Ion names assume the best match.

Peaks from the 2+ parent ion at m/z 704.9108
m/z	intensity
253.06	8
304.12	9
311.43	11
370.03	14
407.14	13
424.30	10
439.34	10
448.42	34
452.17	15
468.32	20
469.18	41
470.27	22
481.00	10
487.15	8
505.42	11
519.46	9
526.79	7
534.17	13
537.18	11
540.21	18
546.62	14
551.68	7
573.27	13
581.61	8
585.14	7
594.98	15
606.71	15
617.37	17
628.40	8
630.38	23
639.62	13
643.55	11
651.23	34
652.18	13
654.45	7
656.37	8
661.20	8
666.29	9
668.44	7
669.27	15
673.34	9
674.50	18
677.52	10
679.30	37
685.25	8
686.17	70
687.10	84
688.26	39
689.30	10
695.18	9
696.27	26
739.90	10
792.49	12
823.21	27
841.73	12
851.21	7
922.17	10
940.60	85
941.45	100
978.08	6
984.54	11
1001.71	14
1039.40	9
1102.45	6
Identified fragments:
ion	m/z
y6	617.37
y9	940.60
y10	1039.40
b4	370.03
b5	469.18
b7	679.30
b8	792.49
b5-NH3	452.17
b11-NH3	1102.45
Possible sequences:
1. AGQLVPLLQQASAL (prob. 90%)
Chemical formula: C63H109N17O19
Share of listed intensity explained: 20%
Bonds covered: 4 of 13
From protein: Glutaredoxin domain-containing protein (KP509_37G066100, A0A8T2Q9V9)
Precursor neutral mass: 1407.807 Da
Order not shown by the fragments: A1-L4, P6-L7, Q9-L14

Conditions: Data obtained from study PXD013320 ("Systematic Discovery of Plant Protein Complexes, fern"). The sample was taken from Ceratopteris richardii. Conditions of this sample: run type: fraction series; material: frond extract; extract: native extract, size exclusion chromatography. Proteins were digested with trypsin. Tandem mass spectra were obtained on Orbitrap Fusion. MS2 resolution: low (0.5 m/z tolerance).